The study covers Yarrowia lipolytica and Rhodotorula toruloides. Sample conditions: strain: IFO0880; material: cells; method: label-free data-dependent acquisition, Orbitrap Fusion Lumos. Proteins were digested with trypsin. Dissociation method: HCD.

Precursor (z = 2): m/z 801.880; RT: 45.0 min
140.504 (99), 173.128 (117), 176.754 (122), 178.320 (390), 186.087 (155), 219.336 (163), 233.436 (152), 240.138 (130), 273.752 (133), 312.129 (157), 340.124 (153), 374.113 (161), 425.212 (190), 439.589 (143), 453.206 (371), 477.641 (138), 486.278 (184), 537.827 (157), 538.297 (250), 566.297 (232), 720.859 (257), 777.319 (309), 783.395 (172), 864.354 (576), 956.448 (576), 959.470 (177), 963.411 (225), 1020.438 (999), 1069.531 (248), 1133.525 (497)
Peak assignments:
- b3, 186.087
- b5-NH3, 340.124
- b6-NH3, 453.206
- b7-NH3, 566.297
- y6, 777.319
- y7, 864.354
- y9-CH4SO, 956.448
- y8, 963.411
- y9, 1020.438
- y10-CH4SO, 1069.531
- y10, 1133.525
Proposed peptides: {"GGAGNLIGVSPNEDM(+15.99)R": "90%"}
Elemental formula: C64H107N21O25S | Share of listed intensity explained: 57% | Measured neutral mass: 1601.745 Da